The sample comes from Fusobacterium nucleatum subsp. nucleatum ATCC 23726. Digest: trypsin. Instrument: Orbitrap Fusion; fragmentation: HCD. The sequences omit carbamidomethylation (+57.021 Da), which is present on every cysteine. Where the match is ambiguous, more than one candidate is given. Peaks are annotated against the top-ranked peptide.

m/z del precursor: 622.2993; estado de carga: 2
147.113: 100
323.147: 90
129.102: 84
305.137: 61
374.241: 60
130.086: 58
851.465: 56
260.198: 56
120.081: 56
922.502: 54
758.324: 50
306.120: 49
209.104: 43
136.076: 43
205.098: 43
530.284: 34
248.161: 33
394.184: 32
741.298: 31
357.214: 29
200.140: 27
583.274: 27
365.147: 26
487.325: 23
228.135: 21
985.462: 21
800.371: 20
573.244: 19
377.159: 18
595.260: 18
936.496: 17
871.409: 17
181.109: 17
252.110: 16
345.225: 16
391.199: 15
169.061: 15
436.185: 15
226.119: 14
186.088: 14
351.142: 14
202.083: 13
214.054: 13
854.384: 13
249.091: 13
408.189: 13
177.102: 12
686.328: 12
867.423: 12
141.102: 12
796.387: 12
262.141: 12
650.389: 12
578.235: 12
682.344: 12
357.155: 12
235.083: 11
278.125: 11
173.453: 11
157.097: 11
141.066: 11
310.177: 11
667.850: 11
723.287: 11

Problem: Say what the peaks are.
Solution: 147.113 (y1); 248.161 (y2); 583.274 (y5); 682.344 (y6); 796.387 (y7); 867.423 (y8); 205.098 (b2); 129.102 (y1-18); 130.086 (y1-17); 177.102 (a2); 120.081 (imm F); 136.076 (imm Y)

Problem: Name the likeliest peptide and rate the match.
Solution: FGATANVGYDTK (99%)
Probably mixed in: ANHASNYLNLK (2+), giving 186.088 (b2); 260.198 (y2); 323.147 (b3); 374.241 (y3); 394.184 (b4); 487.325 (y4); 595.260 (b6); 650.389 (y5); 758.324 (b7); 851.465 (y7); 871.409 (b8); 922.502 (y8)